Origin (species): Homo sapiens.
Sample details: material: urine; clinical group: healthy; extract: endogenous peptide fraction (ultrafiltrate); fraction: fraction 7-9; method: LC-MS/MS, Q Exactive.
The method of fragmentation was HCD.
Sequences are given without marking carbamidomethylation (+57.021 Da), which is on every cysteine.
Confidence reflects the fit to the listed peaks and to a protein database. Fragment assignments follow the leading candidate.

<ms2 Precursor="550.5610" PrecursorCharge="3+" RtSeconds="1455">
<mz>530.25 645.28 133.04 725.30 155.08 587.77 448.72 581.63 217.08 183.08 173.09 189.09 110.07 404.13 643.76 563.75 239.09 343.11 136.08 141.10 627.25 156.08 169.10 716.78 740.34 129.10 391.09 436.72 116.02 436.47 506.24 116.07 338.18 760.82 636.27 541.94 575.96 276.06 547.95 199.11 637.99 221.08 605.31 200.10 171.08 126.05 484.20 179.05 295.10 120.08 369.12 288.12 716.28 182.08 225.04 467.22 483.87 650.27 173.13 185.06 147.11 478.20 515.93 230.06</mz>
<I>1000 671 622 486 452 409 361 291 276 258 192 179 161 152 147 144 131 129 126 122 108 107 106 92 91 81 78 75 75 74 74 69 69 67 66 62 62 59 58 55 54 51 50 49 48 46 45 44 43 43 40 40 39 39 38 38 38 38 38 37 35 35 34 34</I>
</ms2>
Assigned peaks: y7²⁺ 530.25, y9²⁺ 645.28, immonium C(cam) 133.04, y10²⁺ 725.30, y8²⁺ 587.77, y6²⁺ 448.72, b2-H2O 183.08, a2 173.09, b3-H2O 343.11, immonium Y 136.08, y4 627.25, y10-NH3²⁺ 716.78, y5 740.34, CDD internal 391.09, y2 338.18, y11²⁺ 760.82, y9-H2O²⁺ 636.27, CD internal 276.06, y10³⁺ 13C 484.20, y1 182.08, y3 467.22, y10³⁺ 483.87
Plausible peptides:
- EACDDYRLCERY (high, 99%)
Theoretical neutral mass: 1648.6610 Da
Bond coverage: 11 of 11
Protein match: Matrix Gla protein (MGP, P08493)
Neutral mass: 1648.661 Da
Order not fixed by the main ion series: none